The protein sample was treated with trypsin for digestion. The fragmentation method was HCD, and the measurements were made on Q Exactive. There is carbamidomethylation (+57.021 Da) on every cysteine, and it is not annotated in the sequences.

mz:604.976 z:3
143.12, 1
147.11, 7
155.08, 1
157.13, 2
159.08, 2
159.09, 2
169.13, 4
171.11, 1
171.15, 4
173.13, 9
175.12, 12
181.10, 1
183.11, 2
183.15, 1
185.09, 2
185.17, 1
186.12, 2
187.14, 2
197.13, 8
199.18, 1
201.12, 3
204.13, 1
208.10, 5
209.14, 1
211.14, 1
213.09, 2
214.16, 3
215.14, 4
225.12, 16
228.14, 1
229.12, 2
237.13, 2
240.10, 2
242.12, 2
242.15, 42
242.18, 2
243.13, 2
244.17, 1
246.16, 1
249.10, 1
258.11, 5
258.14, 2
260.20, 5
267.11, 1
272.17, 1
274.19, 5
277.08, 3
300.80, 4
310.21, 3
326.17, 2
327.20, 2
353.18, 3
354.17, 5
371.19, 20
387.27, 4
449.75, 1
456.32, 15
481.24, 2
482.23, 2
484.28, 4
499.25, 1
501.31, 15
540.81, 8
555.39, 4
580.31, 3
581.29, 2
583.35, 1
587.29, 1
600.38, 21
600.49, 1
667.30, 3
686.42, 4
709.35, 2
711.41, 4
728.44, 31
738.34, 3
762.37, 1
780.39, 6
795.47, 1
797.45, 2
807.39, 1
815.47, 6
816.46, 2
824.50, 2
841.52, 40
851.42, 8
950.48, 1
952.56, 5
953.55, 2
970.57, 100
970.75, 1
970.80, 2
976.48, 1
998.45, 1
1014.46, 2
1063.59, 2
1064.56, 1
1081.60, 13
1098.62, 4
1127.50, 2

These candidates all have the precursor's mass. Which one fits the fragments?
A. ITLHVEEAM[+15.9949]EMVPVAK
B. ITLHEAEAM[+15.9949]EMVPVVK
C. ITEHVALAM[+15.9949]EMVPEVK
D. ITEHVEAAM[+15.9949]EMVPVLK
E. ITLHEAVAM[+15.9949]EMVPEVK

Answer: D

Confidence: very likely
Identified fragments: y1 147.11 | a2 187.14 | b2-H2O 197.13 | b2 215.14 | y2 260.20 | b3-H2O 326.17 | y4 456.32 | b4 481.24 | y5 555.39 | b5 580.31 | y6 686.42 | b6 709.35 | b7-H2O 762.37 | b7 780.39 | y7 815.47 | b8 851.42 | b9 998.45 | b10 1127.50